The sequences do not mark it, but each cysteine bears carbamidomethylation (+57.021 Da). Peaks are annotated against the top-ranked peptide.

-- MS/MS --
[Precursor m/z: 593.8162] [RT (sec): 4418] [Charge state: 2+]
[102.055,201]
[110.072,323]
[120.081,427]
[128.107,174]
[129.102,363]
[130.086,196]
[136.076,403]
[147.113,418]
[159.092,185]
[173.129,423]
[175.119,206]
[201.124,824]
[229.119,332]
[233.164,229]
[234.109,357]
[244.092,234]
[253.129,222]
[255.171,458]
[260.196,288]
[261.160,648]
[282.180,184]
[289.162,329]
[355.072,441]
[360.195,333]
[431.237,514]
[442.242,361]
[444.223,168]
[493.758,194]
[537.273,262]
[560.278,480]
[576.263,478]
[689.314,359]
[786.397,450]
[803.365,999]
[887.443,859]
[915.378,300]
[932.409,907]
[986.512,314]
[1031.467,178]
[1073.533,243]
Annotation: 110.072 (immonium H); 129.102 (y1-H2O); 130.086 (y1-NH3); 147.113 (y1); 173.129 (a2); 201.124 (b2); 282.180 (b3-H2O); 442.242 (y4); 444.223 (y8^2+); 493.758 (y9^2+); 537.273 (y10^2+); 786.397 (y7); 887.443 (y8); 986.512 (y9); 1073.533 (y10)
Proposed peptides:
* LSVTNMVHSAK	very high, 99%
Chemical formula: C50H87N15O16S
Protein: Rab3 GTPase-activating protein catalytic subunit (RAB3GAP1, A0A8V0ZAZ7)
Location: 405-415
Protein's organism: Gallus gallus
Neutral mass: 1185.618 Da
Residues whose order the peaks leave open: N5-V7, H8-A10

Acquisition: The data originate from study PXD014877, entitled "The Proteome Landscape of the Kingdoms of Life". Digested with trypsin. The mass spectrometer used was Q Exactive, with HCD as the fragmentation method.